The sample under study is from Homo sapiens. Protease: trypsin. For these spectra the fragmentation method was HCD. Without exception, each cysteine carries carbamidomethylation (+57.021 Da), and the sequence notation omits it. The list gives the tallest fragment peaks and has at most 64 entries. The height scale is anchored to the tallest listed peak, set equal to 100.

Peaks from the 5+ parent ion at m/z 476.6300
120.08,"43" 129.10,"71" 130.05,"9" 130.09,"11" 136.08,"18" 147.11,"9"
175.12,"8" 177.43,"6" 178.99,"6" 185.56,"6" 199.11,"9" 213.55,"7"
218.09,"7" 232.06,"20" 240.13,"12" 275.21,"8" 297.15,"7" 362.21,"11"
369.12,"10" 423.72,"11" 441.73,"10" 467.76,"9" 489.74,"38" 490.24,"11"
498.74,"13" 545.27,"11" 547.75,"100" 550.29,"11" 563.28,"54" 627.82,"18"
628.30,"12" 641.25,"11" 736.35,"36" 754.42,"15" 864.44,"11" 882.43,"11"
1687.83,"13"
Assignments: 147.11 [y1]; 362.21 [y3]; 550.29 [y5]; 736.35 [y7]; 864.44 [y8]; 489.74 [y9++]; 563.28 [y10++]; 199.11 [b5+++]; 882.43 [b8]; 441.73 [b8++]; 498.74 [b9++]; 129.10 [y1-H2O]; 130.09 [y1-NH3]; 423.72 [y8-H2O++]; 490.24 [b9-NH3++]; 120.08 [Imm-F]
Leading candidate: KIN(deam)HTASENEEFNKGESTSQK
Confidence: 0.75
Runners-up: KINHTASEN(deam)EEFNKGESTSQK, 0.15; KINHTASENEEFNKGESTSQK as its M+1 isotope, 0.10
Organism: Homo sapiens; Neutral mass: 2378.114 Da